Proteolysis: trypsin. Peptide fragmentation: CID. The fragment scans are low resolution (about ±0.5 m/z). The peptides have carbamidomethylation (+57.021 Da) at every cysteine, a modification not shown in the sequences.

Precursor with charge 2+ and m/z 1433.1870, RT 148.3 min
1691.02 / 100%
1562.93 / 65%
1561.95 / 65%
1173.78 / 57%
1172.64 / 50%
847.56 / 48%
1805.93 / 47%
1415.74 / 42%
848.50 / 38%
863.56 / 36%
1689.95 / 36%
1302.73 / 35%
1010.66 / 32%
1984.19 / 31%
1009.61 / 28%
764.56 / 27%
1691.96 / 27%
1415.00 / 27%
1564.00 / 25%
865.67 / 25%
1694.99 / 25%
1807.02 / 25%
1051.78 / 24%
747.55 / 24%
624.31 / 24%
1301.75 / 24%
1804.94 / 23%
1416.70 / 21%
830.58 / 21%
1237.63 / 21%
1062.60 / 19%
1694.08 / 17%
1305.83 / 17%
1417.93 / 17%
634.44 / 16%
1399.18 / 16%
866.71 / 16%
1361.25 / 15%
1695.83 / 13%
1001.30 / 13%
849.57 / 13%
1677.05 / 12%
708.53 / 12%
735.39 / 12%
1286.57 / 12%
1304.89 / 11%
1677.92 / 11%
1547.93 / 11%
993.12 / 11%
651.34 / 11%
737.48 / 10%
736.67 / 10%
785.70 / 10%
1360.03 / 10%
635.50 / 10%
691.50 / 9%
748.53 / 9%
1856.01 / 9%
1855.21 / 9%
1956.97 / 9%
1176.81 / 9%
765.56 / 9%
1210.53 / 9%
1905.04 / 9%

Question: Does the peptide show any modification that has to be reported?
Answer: No, there is none to report.

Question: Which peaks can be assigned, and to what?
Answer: 624.31 y5; 1009.61 y8 +EQQ; 1172.64 y9 +Y; 1301.75 y10 +E; 1415.00 y11 +L; 1561.95 y12 +F; 1689.95 y14 +GA; 1804.94 y15 +D; 1001.30 y17++ +PV; 1051.78 y18++ +T; 1302.73 y22++; 1360.03 y23++ +N; 651.34 b5; 764.56 b6 +I; 865.67 b7 +T; 1176.81 b10 +PVD; 1304.89 b12 +GA; 1694.08 b15 +FLE; 735.39 y6-NH3; 863.56 y7-NH3; 634.44 b5-NH3; 747.55 b6-NH3; 847.56 b7-H2O; 1547.93 b14-NH3; 1677.05 b15-NH3; 736.67 a6; 748.53 b6-NH3 isotope; 765.56 b6 isotope; 866.71 b7 isotope; 1562.93 y12 isotope; 1677.92 b15-NH3 isotope

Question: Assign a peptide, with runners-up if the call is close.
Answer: FNIEFITPVDGAFLEYEQQSENFK - 98%

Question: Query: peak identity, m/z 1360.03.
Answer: The identity of the m/z 1360.03 peak is y23++: the last 23 residues (NIEFITPVDGAFLEYEQQSENFK), charge 2+.

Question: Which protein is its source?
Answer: DNA-directed RNA polymerase subunit epsilon (rpoY, O31718), residues 42 to 65.

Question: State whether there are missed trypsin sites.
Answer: None present.